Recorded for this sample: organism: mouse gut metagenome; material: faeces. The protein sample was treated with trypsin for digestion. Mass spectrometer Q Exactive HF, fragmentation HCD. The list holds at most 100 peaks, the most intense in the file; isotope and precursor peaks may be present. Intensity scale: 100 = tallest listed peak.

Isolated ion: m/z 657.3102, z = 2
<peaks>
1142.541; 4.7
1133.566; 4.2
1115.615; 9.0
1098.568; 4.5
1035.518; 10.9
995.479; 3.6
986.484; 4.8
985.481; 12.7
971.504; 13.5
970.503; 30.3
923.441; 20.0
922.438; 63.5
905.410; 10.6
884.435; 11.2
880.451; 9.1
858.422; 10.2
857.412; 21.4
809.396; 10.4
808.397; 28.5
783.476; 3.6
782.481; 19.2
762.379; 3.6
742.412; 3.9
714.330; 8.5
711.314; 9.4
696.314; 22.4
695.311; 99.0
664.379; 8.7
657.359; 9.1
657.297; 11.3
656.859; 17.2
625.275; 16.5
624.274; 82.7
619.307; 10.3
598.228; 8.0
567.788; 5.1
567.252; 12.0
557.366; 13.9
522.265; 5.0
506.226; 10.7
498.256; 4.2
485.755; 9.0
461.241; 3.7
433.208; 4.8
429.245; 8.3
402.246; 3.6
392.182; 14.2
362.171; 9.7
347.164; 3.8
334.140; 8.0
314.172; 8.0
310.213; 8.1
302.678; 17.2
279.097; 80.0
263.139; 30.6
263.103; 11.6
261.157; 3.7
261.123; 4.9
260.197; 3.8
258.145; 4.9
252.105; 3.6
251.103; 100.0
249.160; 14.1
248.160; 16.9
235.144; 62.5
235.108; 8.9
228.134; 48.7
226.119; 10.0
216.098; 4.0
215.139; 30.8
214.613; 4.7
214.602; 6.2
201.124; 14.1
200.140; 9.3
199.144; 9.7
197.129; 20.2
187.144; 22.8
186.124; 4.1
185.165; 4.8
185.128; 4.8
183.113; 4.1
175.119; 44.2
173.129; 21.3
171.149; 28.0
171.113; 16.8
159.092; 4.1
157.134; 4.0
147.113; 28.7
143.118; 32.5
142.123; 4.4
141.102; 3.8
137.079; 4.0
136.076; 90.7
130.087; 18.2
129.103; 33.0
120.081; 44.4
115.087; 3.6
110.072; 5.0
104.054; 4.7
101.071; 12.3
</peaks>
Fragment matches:
- y1+ +R, 175.119
- y3+ +GD, 347.164
- y5+ +GY, 567.252
- y6+ +G, 624.274
- y7+ +A, 695.311
- y8+ +L, 808.397
- y9+ +N, 922.438
- y10+ +I, 1035.518
- b2+ +DY, 279.097
- b3+ +I, 392.182
- b4+ +N, 506.226
- b5+ +L, 619.307
- y9-NH3+, 905.410
- a2+, 251.103
- int LA-CO, 157.134
- int LA, 185.128
- int IN-CO, 200.140
- int IN, 228.134
- immonium Y, 136.076
- immonium Y M+1, 137.079
- a2+ M+1, 252.105
- y6+ M+1, 625.275
- y7+ M+1, 696.314
- y8+ M+1, 809.396
- y9+ M+1, 923.441
Ranking:
1. DYINLAGGYGDR (confident)
PTMs: none
Theoretical neutral mass: 1312.6048 Da
Mass error: +0.8 ppm
Matched intensity: 47%
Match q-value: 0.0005
Precursor neutral mass: 1312.606 Da
Residues the ladder does not order: D1-Y2, G8-Y9, G10-D11